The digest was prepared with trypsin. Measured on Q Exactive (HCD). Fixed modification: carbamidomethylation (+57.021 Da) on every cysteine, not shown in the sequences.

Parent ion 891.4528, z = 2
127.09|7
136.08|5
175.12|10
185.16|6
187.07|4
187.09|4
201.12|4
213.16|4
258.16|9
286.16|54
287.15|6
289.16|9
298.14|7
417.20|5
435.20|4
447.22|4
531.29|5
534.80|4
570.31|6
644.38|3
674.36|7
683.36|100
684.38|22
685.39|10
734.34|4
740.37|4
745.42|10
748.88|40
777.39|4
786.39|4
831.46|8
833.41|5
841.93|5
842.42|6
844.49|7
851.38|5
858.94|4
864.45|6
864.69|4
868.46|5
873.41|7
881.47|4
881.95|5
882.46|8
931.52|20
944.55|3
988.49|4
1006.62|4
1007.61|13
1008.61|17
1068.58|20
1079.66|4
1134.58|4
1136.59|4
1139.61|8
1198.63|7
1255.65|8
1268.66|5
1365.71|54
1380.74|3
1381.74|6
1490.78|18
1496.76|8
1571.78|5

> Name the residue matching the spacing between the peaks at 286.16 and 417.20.
The residue matching the gap of 131.04 is methionine (M), residue mass 131.04.

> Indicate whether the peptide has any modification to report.
No, none.

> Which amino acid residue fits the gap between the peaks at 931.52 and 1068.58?
Peak-to-peak difference 137.06; matches histidine (H), residue mass 137.06.

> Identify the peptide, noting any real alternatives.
{"VWMPEAHSVTLLEGGR": "99%"}

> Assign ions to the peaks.
y1 175.12
internal-EG 187.07
internal-VT 201.12
a2 258.16
b2 286.16
y3 289.16
internal-PEA 298.14
b3 417.20
internal-PEAH 435.20
y5 531.29
y10(2+) 534.80
y11(2+) 570.31
y6 644.38
y13-18(2+) 674.36
y13(2+) 683.36
y14-17(2+) 740.37
y7 745.42
y14(2+) 748.88
y15-17(2+) 833.41
y15(2+) 841.93
y15(2+) iso1 842.42
y8 844.49
b7 851.38
precursor-18(2+) 882.46
y9 931.52
y10 1068.58
y11 1139.61
y12 1268.66
y13 1365.71
y14 1496.76